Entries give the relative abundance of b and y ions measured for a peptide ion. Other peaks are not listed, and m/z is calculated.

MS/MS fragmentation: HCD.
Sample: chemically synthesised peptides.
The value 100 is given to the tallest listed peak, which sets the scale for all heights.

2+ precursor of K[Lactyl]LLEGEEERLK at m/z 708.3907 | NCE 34
147.113 17 y1
314.207 45 b2
416.298 7 y3
427.292 29 b3
545.341 7 y4
551.791 12 y9^2+
608.333 8 y10^2+
674.383 8 y5
803.426 7 y6
860.447 55 y7
989.490 77 y8
1102.574 100 y9
1156.584 6 b9
1215.658 22 y10

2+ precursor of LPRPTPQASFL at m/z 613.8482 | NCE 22
132.102 7 y1
279.170 79 y2
366.202 18 y3
367.245 15 b3
395.732 11 b7^2+
431.251 29 b8^2+
437.239 9 y4
474.767 73 b9^2+
548.301 100 b10^2+
557.306 11 y10^2+
565.346 23 b5
662.351 16 y6
790.457 17 b7
860.451 6 y8
861.494 29 b8
948.526 51 b9
1016.552 1 y9
1095.595 9 b10
1113.605 1 y10

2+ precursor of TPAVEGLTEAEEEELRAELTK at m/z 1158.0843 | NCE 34
147.113 7 y1
199.108 36 b2
248.160 8 y2
270.145 100 b3
361.245 10 y3
369.213 45 b4
498.256 21 b5
555.277 15 b6
561.324 5 y5
668.361 12 b7
717.425 8 y6
769.409 7 b8
824.407 6 y14^2+
830.509 18 y7
898.452 6 b9
909.460 10 y16^2+
959.552 10 y8
973.981 6 y17^2+
1023.516 10 y18^2+
1059.034 5 y19^2+
1088.595 13 y9
1107.560 12 y20^2+
1217.637 19 y10
1346.680 20 y11
1417.717 44 y12
1546.760 31 y13
1647.807 59 y14
1760.891 8 y15
1817.913 39 y16
1946.955 21 y17
1954.924 4 b18

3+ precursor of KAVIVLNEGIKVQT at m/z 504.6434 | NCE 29
120.066 31 y1
200.139 3 b2
248.124 5 y2
299.208 16 b3
312.726 4 b6^2+
347.193 3 y3
412.292 36 b4
434.269 4 b8^2+
475.287 27 y4
511.360 100 b5
588.372 12 y5
624.444 39 b6
632.903 10 b12^2+
645.393 47 y6
696.932 5 b13^2+
738.487 19 b7
774.436 15 y7
867.530 3 b8
888.479 14 y8
924.551 6 b9
1037.635 9 b10

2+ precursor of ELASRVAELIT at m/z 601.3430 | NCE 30
120.066 20 y1
233.150 21 y2
243.134 10 b2
314.171 3 b3
364.208 2 b7^2+
428.730 14 b8^2+
485.272 16 b9^2+
541.814 2 b10^2+
557.304 3 b5
656.373 3 b6
727.410 12 b7
856.452 56 b8
888.515 3 y8
959.552 9 y9
969.536 100 b9
1082.620 12 b10

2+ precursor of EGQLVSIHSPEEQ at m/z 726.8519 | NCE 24
147.076 40 y1
276.119 12 y2
315.130 36 b3
428.214 20 b4
502.214 12 y4
527.282 19 b5
589.246 9 y5
614.314 3 b6
633.820 4 y11^2+
653.817 8 b12^2+
662.331 2 y12^2+
726.305 13 y6
727.398 100 b7
839.389 9 y7
864.457 6 b8
926.421 74 y8
951.489 11 b9
1025.490 35 y9
1138.574 17 y10
1177.585 12 b11
1306.627 17 b12

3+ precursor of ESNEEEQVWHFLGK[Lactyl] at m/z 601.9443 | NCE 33
110.071 11 y1^2+
217.082 7 b2
219.134 56 y1
276.155 100 y2
331.125 9 b3
389.239 6 y3
460.167 9 b4
536.308 11 y4
589.210 7 b5
673.367 17 y5
718.253 5 b6
846.311 4 b7
859.446 37 y6
958.515 12 y7

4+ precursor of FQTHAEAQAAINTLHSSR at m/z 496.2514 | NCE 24
175.119 4 y1
243.625 5 y4^2+
257.624 1 b4^2+
262.151 1 y2
276.134 13 b2
293.143 5 b5^2+
300.167 1 y5^2+
309.838 1 y8^3+
333.517 2 y9^3+
349.183 8 y3
350.690 4 y6^2+
357.196 4 y10^3+
357.664 8 b6^2+
393.182 11 b7^2+
399.883 4 y11^3+
407.712 25 y7^2+
423.562 1 y12^3+
457.212 31 b8^2+
464.254 40 y8^2+
486.242 28 y4
492.730 16 b9^2+
499.773 60 y9^2+
514.241 4 b4
528.249 4 b10^2+
535.291 100 y10^2+
535.941 6 y15^3+
569.624 45 y16^3+
585.278 4 b5
599.326 21 y5
612.310 11 y17^3+
634.839 11 y12^2+
692.336 2 b13^2+
699.360 2 y13^2+
700.374 7 y6
714.321 11 b6
734.879 7 y14^2+
785.358 19 b7
803.408 2 y15^2+
814.417 15 y7
913.416 11 b8
927.501 2 y8
984.453 4 b9
998.538 2 y9
1055.490 1 b10

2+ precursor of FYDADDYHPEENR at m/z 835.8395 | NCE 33
175.119 23 y1
289.162 17 y2
311.139 8 b2
391.183 5 y6^2+
418.204 7 y3
426.166 15 b3
497.203 5 b4
623.260 6 y10^2+
644.300 100 y5
680.774 7 y11^2+
727.257 6 b6
781.359 25 y6
944.422 22 y7
1027.379 5 b8
1059.449 11 y8
1174.476 15 y9
1245.513 11 y10
1360.540 22 y11